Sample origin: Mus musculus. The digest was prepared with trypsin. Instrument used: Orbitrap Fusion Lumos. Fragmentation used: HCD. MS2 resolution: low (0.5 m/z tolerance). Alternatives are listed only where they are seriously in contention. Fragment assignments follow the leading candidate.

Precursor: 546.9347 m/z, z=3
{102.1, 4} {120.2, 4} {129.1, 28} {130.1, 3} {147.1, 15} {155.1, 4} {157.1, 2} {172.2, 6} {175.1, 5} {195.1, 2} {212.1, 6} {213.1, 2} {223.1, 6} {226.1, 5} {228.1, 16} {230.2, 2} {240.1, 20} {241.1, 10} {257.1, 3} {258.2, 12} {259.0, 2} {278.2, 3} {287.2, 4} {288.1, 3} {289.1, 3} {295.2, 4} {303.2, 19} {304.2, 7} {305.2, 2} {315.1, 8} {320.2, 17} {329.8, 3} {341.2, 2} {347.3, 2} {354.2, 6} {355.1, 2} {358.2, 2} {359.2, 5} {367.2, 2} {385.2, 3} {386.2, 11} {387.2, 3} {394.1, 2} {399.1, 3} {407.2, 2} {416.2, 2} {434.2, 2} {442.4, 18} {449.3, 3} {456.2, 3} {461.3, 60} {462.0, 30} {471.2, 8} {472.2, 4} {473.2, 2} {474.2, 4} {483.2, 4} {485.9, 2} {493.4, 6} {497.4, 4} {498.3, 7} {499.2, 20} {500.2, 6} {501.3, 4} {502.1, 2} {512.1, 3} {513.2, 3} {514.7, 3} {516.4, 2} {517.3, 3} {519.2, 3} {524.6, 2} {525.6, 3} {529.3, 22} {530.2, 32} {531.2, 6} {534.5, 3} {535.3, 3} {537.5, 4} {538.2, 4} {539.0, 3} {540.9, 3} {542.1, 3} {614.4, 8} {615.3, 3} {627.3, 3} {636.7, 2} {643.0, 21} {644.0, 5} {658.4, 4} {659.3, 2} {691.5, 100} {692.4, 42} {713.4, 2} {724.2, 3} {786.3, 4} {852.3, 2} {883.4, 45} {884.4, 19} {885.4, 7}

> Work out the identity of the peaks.
mz,ion
175.1,y1+
530.2,y4+
658.4,y5+
786.3,y6+
883.4,y7+
442.4,y7++
499.2,y8++
614.4,y10++
643.0,y11++
691.5,y12++
461.3,y12+++
258.2,b2+
240.1,b2-H2O+
531.2,y4+ 13C
884.4,y7+ 13C

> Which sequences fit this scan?
1. EQPGC[Carbamidomethyl]ALPQKPEER 0.99

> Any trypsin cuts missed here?
No missed cleavages.

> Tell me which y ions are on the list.
y1, y4, y5, y6, y7, y8, y10, y11 and y12.

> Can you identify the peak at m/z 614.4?
m/z 614.4 is identified as y10++, representing the last 10 residues (CALPQKPEER), charge 2+.

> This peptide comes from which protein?
Zinc finger and SCAN domain-containing protein 26 (Zscan26, Q5RJ54), residues 154 to 167.